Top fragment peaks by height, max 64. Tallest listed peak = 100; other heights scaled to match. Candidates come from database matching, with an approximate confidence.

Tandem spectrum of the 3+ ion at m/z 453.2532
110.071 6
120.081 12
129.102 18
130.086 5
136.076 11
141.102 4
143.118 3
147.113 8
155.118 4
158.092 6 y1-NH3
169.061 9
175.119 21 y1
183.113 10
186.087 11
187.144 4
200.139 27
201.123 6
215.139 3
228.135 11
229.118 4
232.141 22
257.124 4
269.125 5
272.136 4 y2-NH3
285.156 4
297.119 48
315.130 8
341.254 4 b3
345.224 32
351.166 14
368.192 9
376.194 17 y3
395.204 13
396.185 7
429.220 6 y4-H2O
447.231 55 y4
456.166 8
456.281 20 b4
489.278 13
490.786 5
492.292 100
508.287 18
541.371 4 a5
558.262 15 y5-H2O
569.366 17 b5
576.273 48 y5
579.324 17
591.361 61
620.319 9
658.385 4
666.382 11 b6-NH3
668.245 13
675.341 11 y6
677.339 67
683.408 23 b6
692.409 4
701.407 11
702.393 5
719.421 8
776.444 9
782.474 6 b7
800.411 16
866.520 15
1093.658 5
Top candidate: KLVDINVEASNR
Estimated probability: 0.99
Modified residues: none
Theoretical neutral mass: 1356.7361 Da
Mass error: +1.2 ppm
Bonds covered: 8 of 11
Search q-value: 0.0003
Order not fixed by the main ion series: K1-V3, S10-N11
Probable co-eluting peptide: EGQVFLGR (2+, m/z 453.25): 232.141 (y2); 315.130 (b3); 345.224 (y3); 492.292 (y4); 591.361 (y5); 719.421 (y6); 776.444 (y7)

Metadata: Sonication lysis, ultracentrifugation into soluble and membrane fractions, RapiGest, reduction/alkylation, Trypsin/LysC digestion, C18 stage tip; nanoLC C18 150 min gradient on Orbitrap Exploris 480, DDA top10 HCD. The peptides come from proteins digested with trypsin. These spectra were measured on Orbitrap Exploris 480.